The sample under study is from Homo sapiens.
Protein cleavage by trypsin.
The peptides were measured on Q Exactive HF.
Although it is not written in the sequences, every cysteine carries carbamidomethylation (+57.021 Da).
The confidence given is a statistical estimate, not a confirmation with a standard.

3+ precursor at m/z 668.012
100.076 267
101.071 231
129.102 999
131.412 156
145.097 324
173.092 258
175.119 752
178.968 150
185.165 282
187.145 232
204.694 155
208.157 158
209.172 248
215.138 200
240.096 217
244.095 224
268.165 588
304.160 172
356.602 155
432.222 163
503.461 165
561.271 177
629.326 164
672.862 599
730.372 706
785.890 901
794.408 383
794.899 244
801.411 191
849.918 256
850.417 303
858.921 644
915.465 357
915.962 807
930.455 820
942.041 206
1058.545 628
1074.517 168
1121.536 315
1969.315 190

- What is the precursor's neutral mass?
  Mass (neutral) 2001.014 Da, computed as (m/z − 1.00728) × 3.

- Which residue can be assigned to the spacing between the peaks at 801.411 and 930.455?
  The spacing comes out at 129.044. That corresponds to glutamate (E), residue mass 129.043.

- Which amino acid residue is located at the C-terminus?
  Arginine (R)

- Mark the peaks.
  imm. Q = 101.07, a2 = 145.10, b2 = 173.09, y1 = 175.12, int(TL-CO) = 187.15, int(TL) = 215.14, b3-H2O = 268.17, y2 = 304.16, y3 = 432.22, y11++ = 672.86, y12++ = 730.37, y13-NH3++ = 785.89, y13++ = 794.41, y6 = 801.41, y14-H2O++ = 849.92, y14-NH3++ = 850.42, y14++ = 858.92, y15++ = 915.47, y7 = 930.46, y8 = 1058.55

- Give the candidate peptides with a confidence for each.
  * ATLEQDSAKKEQQLQER, confident, 99%

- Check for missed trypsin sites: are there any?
  Yes, 2: after K9 and K10.